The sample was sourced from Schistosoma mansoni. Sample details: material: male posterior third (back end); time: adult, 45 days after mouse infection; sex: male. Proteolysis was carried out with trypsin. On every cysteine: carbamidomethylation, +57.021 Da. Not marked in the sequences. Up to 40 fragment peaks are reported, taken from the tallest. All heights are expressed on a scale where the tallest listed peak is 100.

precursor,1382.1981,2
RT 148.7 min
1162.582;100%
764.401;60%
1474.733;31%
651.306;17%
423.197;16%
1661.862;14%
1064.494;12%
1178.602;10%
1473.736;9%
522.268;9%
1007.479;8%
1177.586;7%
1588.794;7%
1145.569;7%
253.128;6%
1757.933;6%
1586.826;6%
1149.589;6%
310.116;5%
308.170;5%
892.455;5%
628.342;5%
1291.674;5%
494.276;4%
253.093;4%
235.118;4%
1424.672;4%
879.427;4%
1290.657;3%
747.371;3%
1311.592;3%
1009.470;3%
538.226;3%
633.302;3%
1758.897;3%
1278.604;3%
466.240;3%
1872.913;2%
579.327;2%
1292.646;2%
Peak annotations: 253.09 is internal HD, 308.17 is b3, 310.12 is internal GHD, 423.20 is b4, 466.24 is y3, 494.28 is a5, 522.27 is b5, 579.33 is y4, 633.30 is b6-H2O, 651.31 is b6, 747.37 is y6-NH3, 764.40 is b7, 879.43 is y7, 892.46 is b8, 1007.48 is b9, 1064.49 is b10, 1145.57 is y10-NH3, 1149.59 is b22(2+), 1162.58 is y10, 1177.59 is b11, 1290.66 is b12, 1473.74 is y13, 1586.83 is y14
Candidate peptides:
* LGHDVELQDGILPVDPSVDGQLYQR (0.99)
Molecular formula: C121H191N33O41; Precursor mass error: -2.1 ppm; Matched intensity: 73%; Cleavages seen: 14 of 24; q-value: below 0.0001; Precursor neutral mass: 2762.382 Da